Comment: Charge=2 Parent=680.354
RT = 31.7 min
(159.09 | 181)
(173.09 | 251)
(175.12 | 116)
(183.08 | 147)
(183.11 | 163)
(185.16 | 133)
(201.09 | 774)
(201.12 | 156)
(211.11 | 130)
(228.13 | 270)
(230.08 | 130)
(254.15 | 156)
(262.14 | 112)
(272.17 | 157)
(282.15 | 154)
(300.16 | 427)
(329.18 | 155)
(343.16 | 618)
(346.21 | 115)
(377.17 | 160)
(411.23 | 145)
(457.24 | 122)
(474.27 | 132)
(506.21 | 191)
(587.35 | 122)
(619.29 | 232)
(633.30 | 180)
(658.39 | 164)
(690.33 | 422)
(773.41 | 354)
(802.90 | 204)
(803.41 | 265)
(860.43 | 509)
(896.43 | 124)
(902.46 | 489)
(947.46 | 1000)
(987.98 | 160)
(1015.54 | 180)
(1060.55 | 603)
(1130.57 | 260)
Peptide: EAVLSGIALEDDK, 0.99
PTMs: none
Theoretical neutral mass: 1358.6929 Da
Matched intensity: 55%
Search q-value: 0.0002
Order not fixed by the main ion series: E1-A2, D12-K13
Ions assigned: 947.46: y9, 201.09: b2, 1060.55: y10, 860.43: y8, 300.16: b3, 690.33: y6, 803.41: y7, 173.09: a2, 619.29: y5, 506.21: y4, 183.11: int. LS-H2O, 377.17: y3, 201.12: int. LS, 329.18: int. SGIA, 282.15: b3-H2O, 183.08: b2-H2O, 262.14: y2
Probably mixed in: LNDLEDALQQAK (2+), giving 228.13: b2, 343.16: b3, 346.21: y3, 474.27: y4, 587.35: y5, 658.39: y6, 773.41: y7, 902.46: y8, 1015.54: y9, 1130.57: y10

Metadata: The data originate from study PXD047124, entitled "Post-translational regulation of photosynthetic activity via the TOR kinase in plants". The sample was taken from Nicotiana benthamiana. Sample conditions: material: leaf; treatment: biotin labelling; time: 30 min; extract: streptavidin enrichment of biotinylated proteins. The proteins had been digested by trypsin. The fragmentation method was HCD, and the measurements were made on Q Exactive.